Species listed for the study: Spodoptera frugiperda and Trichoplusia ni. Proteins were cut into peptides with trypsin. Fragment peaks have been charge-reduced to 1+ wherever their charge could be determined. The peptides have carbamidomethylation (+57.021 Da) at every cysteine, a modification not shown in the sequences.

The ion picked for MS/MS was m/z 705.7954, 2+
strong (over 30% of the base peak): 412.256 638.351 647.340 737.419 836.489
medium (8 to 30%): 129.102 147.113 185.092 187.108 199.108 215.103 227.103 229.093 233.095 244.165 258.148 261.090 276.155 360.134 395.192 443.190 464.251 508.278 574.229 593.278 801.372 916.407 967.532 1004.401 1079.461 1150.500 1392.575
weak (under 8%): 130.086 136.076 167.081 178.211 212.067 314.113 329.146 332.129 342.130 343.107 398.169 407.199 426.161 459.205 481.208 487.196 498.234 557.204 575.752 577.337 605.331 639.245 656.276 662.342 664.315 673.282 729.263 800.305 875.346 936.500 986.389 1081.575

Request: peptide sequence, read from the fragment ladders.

Precursor m/z 705.7954, charge 2+, neutral mass 1409.576 Da.

We read the y series from the C-terminus, starting from water plus a proton (19.018):
y1 147.113: +128.095 = K
y2 276.155: +129.042 = E
y3 407.199: +131.044 = M
y4 593.278: +186.079 = W
y5 664.315: +71.037 = A
y6 801.372: +137.057 = H
y7 916.407: +115.035 = D
y8 1079.461: +163.054 = Y
y9 1150.500: +71.039 = A
Between the last y ion and the whole peptide (MH+): 260.08 = a gap that could be E + M

b series, read from the N-terminus, beginning at a proton (1.007):
b2 261.090: +260.083 = a gap that could be E + M
b3 332.129: +71.039 = A
b? 1004.401: +672.272 = a stretch that the mass alone does not identify
Remainder from the last b ion to MH+ minus water: 388.17 = a stretch that the mass alone does not identify

These singly charged ions give only part of the sequence: <260.083>AYDHAWMEK.

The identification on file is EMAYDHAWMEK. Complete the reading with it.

The gap of 260.083 is EM, calculated 260.083.
The whole peptide comes to 1409.574 Da, against 1409.576 measured.

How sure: near certain
Ion assignments: y1 = 147.113; y2 = 276.155; y3 = 407.199; y4 = 593.278; y5 = 664.315; y6 = 801.372; y7 = 916.407; y8 = 1079.461; y9 = 1150.500; y9++ = 575.752; b2 = 261.090; b3 = 332.129; b8 = 1004.401; y1-H2O = 129.102; y1-NH3 = 130.086; y2-H2O = 258.148; b3-H2O = 314.113; b6-H2O = 729.263; b7-H2O = 800.305; b8-H2O = 986.389; a2 = 233.095; internal-AYDH = 487.196; immonium Y = 136.076